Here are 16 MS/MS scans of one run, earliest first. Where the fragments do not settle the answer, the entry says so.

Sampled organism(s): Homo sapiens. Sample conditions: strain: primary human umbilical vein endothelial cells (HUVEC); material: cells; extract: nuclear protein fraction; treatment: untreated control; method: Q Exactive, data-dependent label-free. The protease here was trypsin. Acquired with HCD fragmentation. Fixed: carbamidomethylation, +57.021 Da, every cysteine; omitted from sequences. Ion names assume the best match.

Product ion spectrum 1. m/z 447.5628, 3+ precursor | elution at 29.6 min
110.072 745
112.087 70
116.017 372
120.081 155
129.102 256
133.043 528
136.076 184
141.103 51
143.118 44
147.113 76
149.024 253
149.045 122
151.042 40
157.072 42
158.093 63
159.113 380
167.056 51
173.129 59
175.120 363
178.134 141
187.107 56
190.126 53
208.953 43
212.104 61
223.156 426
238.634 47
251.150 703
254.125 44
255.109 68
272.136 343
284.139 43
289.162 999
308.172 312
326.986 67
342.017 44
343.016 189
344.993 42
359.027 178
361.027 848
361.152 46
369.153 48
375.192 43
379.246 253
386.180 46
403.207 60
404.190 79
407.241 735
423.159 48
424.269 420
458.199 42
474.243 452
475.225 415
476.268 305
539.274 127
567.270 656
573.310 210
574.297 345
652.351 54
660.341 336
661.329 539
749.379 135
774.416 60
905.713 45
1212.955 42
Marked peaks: 175.120 = y1 +R; 289.162 = y2 +N; 404.190 = y3 +N[Deamidated]; 475.225 = y4 +A; 574.297 = y5 +V; 661.329 = y6 +S; 774.416 = y7 +I; 251.150 = b2 +HL; 308.172 = b3 +G; 407.241 = b4 +V; 567.270 = b5 +C; 284.139 = b5++; 158.093 = y1-NH3; 272.136 = y2-NH3; 386.180 = y3-H2O; 458.199 = y4-NH3; 749.379 = b7-H2O; 375.192 = b7-H2O++; 223.156 = a2; 379.246 = a4; 539.274 = a5; 159.113 = int(SV-CO); 187.107 = int(SV); 361.152 = int(CIS); 110.072 = Imm-H; 112.087 = Imm-R-NH3; 133.043 = Imm-C(cam)
Call: HLGVCISVAN[Deamidated]NR [toss-up]; else HIGVCISVAN[Deamidated]NR [toss-up]
I/L variants: identical fragment masses.

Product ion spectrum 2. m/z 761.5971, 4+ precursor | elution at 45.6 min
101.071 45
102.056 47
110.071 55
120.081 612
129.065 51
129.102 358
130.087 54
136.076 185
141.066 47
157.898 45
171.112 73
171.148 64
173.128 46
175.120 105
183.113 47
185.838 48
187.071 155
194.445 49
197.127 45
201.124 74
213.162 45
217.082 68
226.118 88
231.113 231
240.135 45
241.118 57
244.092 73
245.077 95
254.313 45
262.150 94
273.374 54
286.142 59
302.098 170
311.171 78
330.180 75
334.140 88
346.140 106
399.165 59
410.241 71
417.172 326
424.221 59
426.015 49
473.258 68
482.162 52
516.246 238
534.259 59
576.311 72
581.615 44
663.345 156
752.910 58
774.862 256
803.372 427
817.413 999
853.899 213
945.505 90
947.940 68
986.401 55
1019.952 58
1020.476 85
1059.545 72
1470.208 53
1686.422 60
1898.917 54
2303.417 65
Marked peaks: 175.120 = y1 +R; 262.150 = y2 +S; 576.311 = y6; 663.345 = y7 +S; 817.413 = y9 +GP; 945.505 = y10 +K; 473.258 = y10++; 1059.545 = y11 +N; 774.862 = y16++; 803.372 = y17++ +G; 853.899 = y18++ +T; 947.940 = y20++ +ST; 1019.952 = y22++ +GS; 187.071 = b2 +AD; 334.140 = b3 +F; 534.259 = b5 +TV; 417.172 = b4-H2O; 516.246 = b5-H2O; 101.071 = int(AG-CO); 129.065 = int(AG); 171.112 = int(VA); 173.128 = int(TV-CO); 183.113 = int(TV-H2O); 201.124 = int(TV); 217.082 = int(SE); 244.092 = int(EN); 245.077 = int(DE); 302.098 = int(GDE); 102.056 = Imm-E; 120.081 = Imm-F
Call: ADFTVVAGDEGSSTTGGSSEENKGPSGSAVSR [very likely]

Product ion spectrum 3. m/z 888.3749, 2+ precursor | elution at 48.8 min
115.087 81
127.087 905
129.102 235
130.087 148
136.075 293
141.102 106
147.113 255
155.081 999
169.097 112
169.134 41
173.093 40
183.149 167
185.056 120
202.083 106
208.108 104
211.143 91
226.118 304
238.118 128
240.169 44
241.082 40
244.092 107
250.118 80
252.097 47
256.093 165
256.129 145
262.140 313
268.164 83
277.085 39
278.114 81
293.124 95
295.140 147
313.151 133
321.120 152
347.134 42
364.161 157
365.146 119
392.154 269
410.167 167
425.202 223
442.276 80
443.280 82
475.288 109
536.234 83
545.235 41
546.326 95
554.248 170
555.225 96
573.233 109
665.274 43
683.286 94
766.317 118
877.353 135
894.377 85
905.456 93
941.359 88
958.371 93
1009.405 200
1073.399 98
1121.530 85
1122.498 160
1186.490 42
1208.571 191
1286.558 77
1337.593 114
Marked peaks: 147.113 = y1 +K; 262.140 = y2 +D; 425.202 = y3 +Y; 554.248 = y4 +E; 683.286 = y5 +E; 958.371 = y7 +QM[Oxidation]; 1073.399 = y8 +D; 1186.490 = y9 +L; 155.081 = b2 +GP; 226.118 = b3 +A; 313.151 = b4 +S; 129.102 = y1-H2O; 130.087 = y1-NH3; 536.234 = y4-H2O; 665.274 = y5-H2O; 894.377 = y7-CH4SO; 941.359 = y7-NH3; 1009.405 = y8-CH4SO; 1122.498 = y9-CH4SO; 208.108 = b3-H2O; 295.140 = b4-H2O; 410.167 = b5-NH3; 573.233 = b6-NH3; 127.087 = a2; 141.102 = int(PA-CO); 169.097 = int(PA); 202.083 = int(SN); 238.118 = int(PAS-H2O); 244.092 = int(DQ); 250.118 = int(NY-CO); 256.129 = int(PAS); 277.085 = int(M[Oxidation]E); 278.114 = int(NY); 347.134 = int(SNY-H2O); 365.146 = int(SNY); 136.075 = Imm-Y
Call: GPASNYLDQM[Oxidation]EEYDK [near certain]

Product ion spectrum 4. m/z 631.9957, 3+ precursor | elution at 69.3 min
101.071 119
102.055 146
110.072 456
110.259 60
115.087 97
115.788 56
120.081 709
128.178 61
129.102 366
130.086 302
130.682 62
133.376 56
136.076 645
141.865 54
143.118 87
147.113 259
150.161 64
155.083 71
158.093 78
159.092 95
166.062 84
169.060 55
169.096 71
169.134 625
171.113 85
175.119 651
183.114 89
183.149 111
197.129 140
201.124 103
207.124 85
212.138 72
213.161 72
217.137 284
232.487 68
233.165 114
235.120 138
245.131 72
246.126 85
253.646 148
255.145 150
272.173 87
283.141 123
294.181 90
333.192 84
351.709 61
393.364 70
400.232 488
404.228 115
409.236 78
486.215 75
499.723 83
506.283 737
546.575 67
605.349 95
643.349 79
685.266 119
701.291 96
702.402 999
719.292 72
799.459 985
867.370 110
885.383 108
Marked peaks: 175.119 = y1 +R; 272.173 = y2 +P; 409.236 = y3 +H; 506.283 = y4 +P; 253.646 = y4++; 605.349 = y5 +V; 702.402 = y6 +P; 351.709 = y6++; 799.459 = y7 +P; 400.232 = y7++; 685.266 = b6; 885.383 = b8 +IS; 158.093 = y1-NH3; 255.145 = y2-NH3; 245.131 = y4-NH3++; 867.370 = b8-H2O; 169.134 = int(PV-CO); 183.114 = int(IS-H2O); 197.129 = int(PV); 201.124 = int(IS); 207.124 = int(PH-CO); 235.120 = int(PH); 294.181 = int(PPV); 110.072 = Imm-H; 120.081 = Imm-F
Call: GN[Deamidated]NFNHISPIPPVPHPR [toss-up]; else GNN[Deamidated]FNHISPIPPVPHPR [long shot]; else GNNFN[Deamidated]HISPIPPVPHPR [long shot]
The doubt is over which residue is modified.

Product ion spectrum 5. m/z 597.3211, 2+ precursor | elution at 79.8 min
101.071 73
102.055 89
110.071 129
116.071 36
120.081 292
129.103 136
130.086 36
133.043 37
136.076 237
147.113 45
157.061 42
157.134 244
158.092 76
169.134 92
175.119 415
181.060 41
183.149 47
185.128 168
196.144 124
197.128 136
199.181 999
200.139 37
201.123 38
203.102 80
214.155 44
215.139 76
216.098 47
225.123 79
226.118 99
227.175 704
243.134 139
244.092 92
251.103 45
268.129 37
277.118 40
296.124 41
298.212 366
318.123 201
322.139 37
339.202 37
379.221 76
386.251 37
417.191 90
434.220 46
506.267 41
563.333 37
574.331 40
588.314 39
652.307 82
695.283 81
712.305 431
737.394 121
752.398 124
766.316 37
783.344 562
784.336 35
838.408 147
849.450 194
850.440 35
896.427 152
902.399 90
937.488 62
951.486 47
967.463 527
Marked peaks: 175.119 = y1 +R; 434.220 = y3 +VC; 712.305 = y5 +N[Deamidated]Y; 783.344 = y6 +A; 896.427 = y7 +I; 967.463 = y8 +A; 227.175 = b2 +II; 298.212 = b3 +A; 158.092 = y1-NH3; 318.123 = y2-NH3; 417.191 = y3-NH3; 695.283 = y5-NH3; 766.316 = y6-NH3; 199.181 = a2; 588.314 = p-H2O++; 157.134 = int(IA-CO); 185.128 = int(IA); 133.043 = Imm-C(cam); 136.076 = Imm-Y
Call: IIAIAN[Deamidated]YVCR [near certain]

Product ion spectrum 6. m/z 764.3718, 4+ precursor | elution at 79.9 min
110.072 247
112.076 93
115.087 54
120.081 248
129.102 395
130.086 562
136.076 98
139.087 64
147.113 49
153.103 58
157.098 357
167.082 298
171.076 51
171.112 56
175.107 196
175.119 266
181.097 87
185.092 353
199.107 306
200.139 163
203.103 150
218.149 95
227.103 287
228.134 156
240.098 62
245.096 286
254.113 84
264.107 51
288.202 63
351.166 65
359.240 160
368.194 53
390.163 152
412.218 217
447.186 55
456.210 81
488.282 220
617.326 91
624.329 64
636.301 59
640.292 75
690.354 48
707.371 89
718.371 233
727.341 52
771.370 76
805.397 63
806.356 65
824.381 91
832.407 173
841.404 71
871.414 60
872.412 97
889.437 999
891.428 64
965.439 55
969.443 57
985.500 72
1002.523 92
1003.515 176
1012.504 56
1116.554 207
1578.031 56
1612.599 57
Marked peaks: 175.119 = y1 +R; 288.202 = y2 +I; 359.240 = y3 +A; 488.282 = y4 +E; 617.326 = y5 +E; 718.371 = y6 +T; 832.407 = y7 +N; 889.437 = y8 +G; 1002.523 = y9 +L; 1116.554 = y10 +N; 707.371 = y13++ +PSL; 985.500 = y19++; 841.404 = b8; 872.412 = y8-NH3; 240.098 = b2-H2O; 368.194 = b3-H2O; 185.092 = b3-NH3++; 640.292 = b6-NH3; 824.381 = b8-NH3; 412.218 = int(PSLN); 456.210 = int(PSSPS)
Call: QEKPSSPSPM[Oxidation]PSSTPSPSLNLGNTEEAIR [very likely]

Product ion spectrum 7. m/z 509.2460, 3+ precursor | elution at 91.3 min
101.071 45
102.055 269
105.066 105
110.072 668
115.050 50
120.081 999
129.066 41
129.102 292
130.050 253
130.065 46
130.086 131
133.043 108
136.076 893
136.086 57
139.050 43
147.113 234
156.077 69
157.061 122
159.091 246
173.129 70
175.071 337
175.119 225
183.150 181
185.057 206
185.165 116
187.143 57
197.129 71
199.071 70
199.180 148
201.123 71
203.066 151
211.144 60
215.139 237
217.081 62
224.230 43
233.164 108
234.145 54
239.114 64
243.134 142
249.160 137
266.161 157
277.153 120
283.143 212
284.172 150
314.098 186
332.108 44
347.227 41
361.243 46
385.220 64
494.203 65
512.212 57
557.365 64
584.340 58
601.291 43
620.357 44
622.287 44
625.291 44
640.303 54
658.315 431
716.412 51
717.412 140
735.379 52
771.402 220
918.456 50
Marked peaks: 147.113 = y1 +K; 284.172 = y2 +H; 385.220 = y3 +T; 601.291 = y5 +TD; 658.315 = y6 +G; 771.402 = y7 +L; 203.066 = b2 +DS; 332.108 = b3 +E; 129.102 = y1-H2O; 130.086 = y1-NH3; 266.161 = y2-H2O; 640.303 = y6-H2O; 185.057 = b2-H2O; 314.098 = b3-H2O; 175.071 = a2; 199.071 = int(SE-H2O); 215.139 = int(EL-CO); 217.081 = int(SE); 239.114 = int(TH); 243.134 = int(EL); 249.160 = int(LY-CO); 277.153 = int(LY); 102.055 = Imm-E; 110.072 = Imm-H; 120.081 = Imm-F; 136.076 = Imm-Y
Call: DSELYFLGTDTHK [near certain]

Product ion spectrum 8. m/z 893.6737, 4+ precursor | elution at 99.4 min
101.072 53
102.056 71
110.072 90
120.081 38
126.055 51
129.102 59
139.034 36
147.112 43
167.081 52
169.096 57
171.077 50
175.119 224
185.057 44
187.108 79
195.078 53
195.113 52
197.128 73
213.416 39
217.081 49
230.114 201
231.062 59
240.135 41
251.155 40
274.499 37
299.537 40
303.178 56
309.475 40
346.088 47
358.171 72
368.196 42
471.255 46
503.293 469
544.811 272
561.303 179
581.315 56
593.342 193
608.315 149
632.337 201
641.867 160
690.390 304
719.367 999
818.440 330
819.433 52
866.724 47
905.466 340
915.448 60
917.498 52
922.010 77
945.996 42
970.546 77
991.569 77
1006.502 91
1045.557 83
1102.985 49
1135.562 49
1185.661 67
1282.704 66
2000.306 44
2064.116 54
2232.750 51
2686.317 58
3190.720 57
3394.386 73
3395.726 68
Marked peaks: 175.119 = y1 +R; 303.178 = y2 +Q; 503.293 = y4 +SL; 632.337 = y5 +E; 719.367 = y6 +S; 818.440 = y7 +V; 905.466 = y8 +S; 1135.562 = y10 +ET; 230.114 = b2 +TQ; 358.171 = b3 +Q; 471.255 = b4 +L; 608.315 = b5 +H; 169.096 = int(SV-H2O); 187.108 = int(SV); 197.128 = int(PV); 217.081 = int(SE); 231.062 = int(DD); 346.088 = int(DDD); 101.072 = Imm-Q; 102.056 = Imm-E; 110.072 = Imm-H; 120.081 = Imm-F
Call: TQQLHPVLQKPSVFGNDSDDDDETSVSESLQR [very likely]

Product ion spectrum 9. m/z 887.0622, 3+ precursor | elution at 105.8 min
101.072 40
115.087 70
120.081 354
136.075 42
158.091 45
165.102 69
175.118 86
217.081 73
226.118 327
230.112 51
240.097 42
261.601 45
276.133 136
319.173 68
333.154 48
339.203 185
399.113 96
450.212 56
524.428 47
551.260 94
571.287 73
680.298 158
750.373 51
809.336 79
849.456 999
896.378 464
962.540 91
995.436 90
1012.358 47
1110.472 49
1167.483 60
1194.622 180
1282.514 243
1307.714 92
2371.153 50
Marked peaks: 175.118 = y1 +R; 319.173 = y3 +GS; 450.212 = y4 +M; 551.260 = y5 +T; 680.298 = y6 +E; 809.336 = y7 +E; 896.378 = y8 +S; 995.436 = y9 +V; 1110.472 = y10 +D; 1167.483 = y11 +G; 1282.514 = y12 +N[Deamidated]; 276.133 = b2 +FQ; 333.154 = b3 +G; 158.091 = y1-NH3; 217.081 = int(SE); 230.112 = int(TQ); 101.072 = Imm-Q; 120.081 = Imm-F
Call: FQGASNLTLSETQN[Deamidated]GDVSEETMGSR [near certain]

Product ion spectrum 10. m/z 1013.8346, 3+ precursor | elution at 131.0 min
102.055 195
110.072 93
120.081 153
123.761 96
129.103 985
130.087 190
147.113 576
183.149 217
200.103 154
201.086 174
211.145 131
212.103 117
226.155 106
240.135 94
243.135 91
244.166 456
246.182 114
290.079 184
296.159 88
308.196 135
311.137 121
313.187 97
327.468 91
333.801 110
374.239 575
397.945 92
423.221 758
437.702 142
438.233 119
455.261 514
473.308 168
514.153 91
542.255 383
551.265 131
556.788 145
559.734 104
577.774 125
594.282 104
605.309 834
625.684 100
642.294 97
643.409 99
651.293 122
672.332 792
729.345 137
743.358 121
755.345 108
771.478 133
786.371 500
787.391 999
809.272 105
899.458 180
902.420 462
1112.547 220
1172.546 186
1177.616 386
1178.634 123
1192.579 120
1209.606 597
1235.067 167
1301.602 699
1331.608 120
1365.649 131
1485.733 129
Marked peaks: 147.113 = y1 +K; 244.166 = y2 +P; 455.261 = y4 +PN; 787.391 = y8; 902.420 = y9 +N[Deamidated]; 1112.547 = y11 +PI; 556.788 = y11++; 1209.606 = y12 +P; 605.309 = y12++; 437.702 = b7++; 594.282 = b10++ +IEA; 129.103 = y1-H2O; 130.087 = y1-NH3; 226.155 = y2-H2O; 438.233 = y4-NH3; 1192.579 = y12-NH3; 308.196 = int(PPI); 313.187 = int(AQL); 423.221 = int(PPIN[Deamidated]); 102.055 = Imm-E; 120.081 = Imm-F
Call: FEKPENEIEAQLICEPPIN[Deamidated]GSSTPNPK [very likely]
Probably co-isolated: RLEASDGGLDSAELAAELGM[Oxidation]EHQAVVGAVK (3+), giving 246.182 = y2; 374.239 = y4; 473.308 = y5; 643.409 = y7; 672.332 = b6; 786.371 = b8; 899.458 = b9; 1172.546 = b12; 1301.602 = b13

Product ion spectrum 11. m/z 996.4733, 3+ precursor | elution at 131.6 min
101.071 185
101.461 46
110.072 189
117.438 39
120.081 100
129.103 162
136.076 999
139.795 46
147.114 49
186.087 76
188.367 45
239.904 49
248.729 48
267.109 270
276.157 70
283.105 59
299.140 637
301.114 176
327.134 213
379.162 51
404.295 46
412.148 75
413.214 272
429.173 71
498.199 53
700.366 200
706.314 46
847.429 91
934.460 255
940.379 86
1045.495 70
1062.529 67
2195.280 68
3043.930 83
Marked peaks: 147.114 = y1 +K; 276.157 = y2 +E; 413.214 = y3 +H; 700.366 = y6 +STV; 847.429 = y7 +F; 934.460 = y8 +S; 1062.529 = y9 +Q; 327.134 = b2 +YY; 940.379 = b8; 129.103 = y1-H2O; 1045.495 = y9-NH3; 299.140 = a2; 186.087 = int(GQ); 267.109 = int(HE); 301.114 = int(GQN[Deamidated]); 429.173 = int(QN[Deamidated]GQ); 101.071 = Imm-Q; 110.072 = Imm-H; 120.081 = Imm-F; 136.076 = Imm-Y
Call: YYGQN[Deamidated]GQQILSASQDGTLQSFSTVHEK [likely]; else YYGQNGQQ[Deamidated]ILSASQDGTLQSFSTVHEK [long shot]; else YYGQ[Deamidated]NGQQILSASQDGTLQSFSTVHEK [long shot]; else YYGQNGQ[Deamidated]QILSASQDGTLQSFSTVHEK [long shot]
The doubt is over which residue is modified.

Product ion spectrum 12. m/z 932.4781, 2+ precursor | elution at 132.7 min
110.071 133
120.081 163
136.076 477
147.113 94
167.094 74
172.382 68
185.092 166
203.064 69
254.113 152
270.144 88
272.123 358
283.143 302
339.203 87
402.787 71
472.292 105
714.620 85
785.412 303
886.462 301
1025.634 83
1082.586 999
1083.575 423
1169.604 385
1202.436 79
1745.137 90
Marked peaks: 472.292 = y4; 785.412 = y7 +PSE; 886.462 = y8 +T; 1082.586 = y10 +PV; 1169.604 = y11 +S; 283.143 = a2; 185.092 = int(PS); 254.113 = int(PSS-H2O); 272.123 = int(PSS); 120.081 = Imm-F; 136.076 = Imm-Y
Call: YFPSSLSPVTPSESLPR [very likely]

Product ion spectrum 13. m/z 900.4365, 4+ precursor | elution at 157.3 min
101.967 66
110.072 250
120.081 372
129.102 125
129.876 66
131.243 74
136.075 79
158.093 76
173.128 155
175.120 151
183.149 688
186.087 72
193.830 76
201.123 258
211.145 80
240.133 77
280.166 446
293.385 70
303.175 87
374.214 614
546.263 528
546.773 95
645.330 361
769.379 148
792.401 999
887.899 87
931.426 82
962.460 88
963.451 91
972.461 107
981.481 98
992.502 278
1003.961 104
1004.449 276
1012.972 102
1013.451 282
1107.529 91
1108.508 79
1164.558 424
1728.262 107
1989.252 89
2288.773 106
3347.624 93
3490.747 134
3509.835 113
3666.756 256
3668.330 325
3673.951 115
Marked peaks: 175.120 = y1 +R; 303.175 = y3 +AG; 374.214 = y4 +A; 546.263 = y6 +GD; 645.330 = y7 +V; 792.401 = y8 +F; 992.502 = y10 +SI; 1107.529 = y11 +D; 1164.558 = y12 +G; 981.481 = y20++; 931.426 = b8; 1012.972 = b18++; 158.093 = y1-NH3; 972.461 = y20-H2O++; 1003.961 = b18-H2O++; 1004.449 = b18-NH3++; 173.128 = int(VT-CO); 183.149 = int(PI-CO); 186.087 = int(AN); 201.123 = int(VT); 211.145 = int(PI); 110.072 = Imm-H; 120.081 = Imm-F
Call: KPVTGM[Oxidation]WDHLQEQANDGTPISIGDSIFVGDAAGR [very likely]

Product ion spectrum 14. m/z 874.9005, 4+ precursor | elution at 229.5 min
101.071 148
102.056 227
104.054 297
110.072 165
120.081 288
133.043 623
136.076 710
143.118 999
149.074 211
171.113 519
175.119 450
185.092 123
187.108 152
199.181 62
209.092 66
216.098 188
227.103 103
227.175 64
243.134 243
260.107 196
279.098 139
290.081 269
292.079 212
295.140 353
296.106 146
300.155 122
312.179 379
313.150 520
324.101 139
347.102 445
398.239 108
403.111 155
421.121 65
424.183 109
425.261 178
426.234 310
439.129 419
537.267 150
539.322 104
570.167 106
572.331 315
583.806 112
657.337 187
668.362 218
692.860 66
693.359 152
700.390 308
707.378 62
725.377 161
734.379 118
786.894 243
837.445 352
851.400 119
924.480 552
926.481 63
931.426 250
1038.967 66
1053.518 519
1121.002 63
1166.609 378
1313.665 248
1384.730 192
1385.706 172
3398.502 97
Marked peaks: 175.119 = y1 +R; 312.179 = y2 +H; 425.261 = y3 +I; 572.331 = y4 +F; 700.390 = y5 +Q; 837.445 = y6 +H; 924.480 = y7 +S; 1053.518 = y8 +E; 1166.609 = y9 +L; 583.806 = y9++; 1313.665 = y10 +F; 657.337 = y10++; 1384.730 = y11 +A; 692.860 = y11++; 786.894 = y13++ +GM; 851.400 = y14++ +E; 931.426 = y15++ +C; 171.113 = b2 +GL; 300.155 = b3 +E; 725.377 = b7; 707.378 = b7-H2O; 143.118 = a2; 185.092 = int(PS); 199.181 = int(LL-CO); 209.092 = int(EP-H2O); 216.098 = int(SQ); 227.103 = int(EP); 227.175 = int(LL); 243.134 = int(LE); 260.107 = int(VC); 279.098 = int(YD); 290.081 = int(CE); 292.079 = int(MC); 295.140 = int(PSQ-H2O); 296.106 = int(CY-CO); 313.150 = int(PSQ); 324.101 = int(CY); 347.102 = int(CEG); 403.111 = int(EMC-H2O); 421.121 = int(EMC); 426.234 = int(PSQL); 439.129 = int(CYD); 539.322 = int(PSQLL); 570.167 = int(MCYD); 668.362 = int(PSQLLE); 101.071 = Imm-Q; 102.056 = Imm-E; 104.054 = Imm-M; 110.072 = Imm-H; 120.081 = Imm-F; 133.043 = Imm-C(cam); 136.076 = Imm-Y
Call: GLEPSQLLEMCYDVCEGMAFLESHQFIHR [near certain]

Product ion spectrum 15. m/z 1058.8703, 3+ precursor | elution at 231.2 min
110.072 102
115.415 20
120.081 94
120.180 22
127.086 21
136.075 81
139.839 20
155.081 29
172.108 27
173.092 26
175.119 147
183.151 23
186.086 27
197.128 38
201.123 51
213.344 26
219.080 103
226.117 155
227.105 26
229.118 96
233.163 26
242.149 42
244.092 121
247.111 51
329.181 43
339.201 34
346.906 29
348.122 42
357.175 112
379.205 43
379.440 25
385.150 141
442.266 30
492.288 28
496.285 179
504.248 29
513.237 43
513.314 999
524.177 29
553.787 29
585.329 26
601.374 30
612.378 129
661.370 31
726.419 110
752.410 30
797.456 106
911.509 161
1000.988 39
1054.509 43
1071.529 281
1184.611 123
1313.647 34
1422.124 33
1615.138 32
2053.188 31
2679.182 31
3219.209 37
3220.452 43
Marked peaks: 175.119 = y1 +R; 513.314 = y4 +PQI; 612.378 = y5 +V; 726.419 = y6 +N; 797.456 = y7 +A; 911.509 = y8 +N; 1071.529 = y9 +C; 1184.611 = y10 +I; 1313.647 = y11 +E; 229.118 = b2 +LD; 357.175 = b4 +AG; 496.285 = y4-NH3; 1054.509 = y9-NH3; 201.123 = a2; 329.181 = a4; 186.086 = int(NA); 197.128 = int(VP); 219.080 = int(M[Oxidation]A); 226.117 = int(PQ); 242.149 = int(LQ); 244.092 = int(DAG); 339.201 = int(PQI); 348.122 = int(M[Oxidation]AE); 379.205 = int(LQH); 492.288 = int(LQHI); 110.072 = Imm-H; 120.081 = Imm-F; 136.075 = Imm-Y
Call: LDAGLFVLQHICYIM[Oxidation]AEICNANVPQIR [very likely]

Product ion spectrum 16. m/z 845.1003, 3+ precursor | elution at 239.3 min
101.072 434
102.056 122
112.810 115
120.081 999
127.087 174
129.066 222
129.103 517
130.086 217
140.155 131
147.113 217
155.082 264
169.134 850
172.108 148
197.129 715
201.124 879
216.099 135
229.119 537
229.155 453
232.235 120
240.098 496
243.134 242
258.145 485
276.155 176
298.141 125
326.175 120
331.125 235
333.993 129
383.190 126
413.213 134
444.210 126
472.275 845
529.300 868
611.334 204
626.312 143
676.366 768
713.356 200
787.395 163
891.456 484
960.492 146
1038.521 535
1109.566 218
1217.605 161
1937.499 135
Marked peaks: 147.113 = y1 +K; 276.155 = y2 +E; 472.275 = y4 +PV; 529.300 = y5 +G; 676.366 = y6 +F; 891.456 = y8 +SQ; 1038.521 = y9 +F; 1109.566 = y10 +A; 229.119 = b2 +N[Deamidated]L; 611.334 = b6; 129.103 = y1-H2O; 130.086 = y1-NH3; 258.145 = y2-H2O; 787.395 = y7-NH3; 298.141 = b3-H2O; 201.124 = a2; 127.087 = int(GP-CO); 155.082 = int(GP); 169.134 = int(PV-CO); 197.129 = int(PV); 216.099 = int(SQ); 243.134 = int(EL); 331.125 = int(SNE); 383.190 = int(GPVE); 444.210 = int(SNEL); 626.312 = int(PVVSNE); 101.072 = Imm-Q; 102.056 = Imm-E; 120.081 = Imm-F
Call: N[Deamidated]LSPVVSNELLEQAFSQFGPVEK [very likely]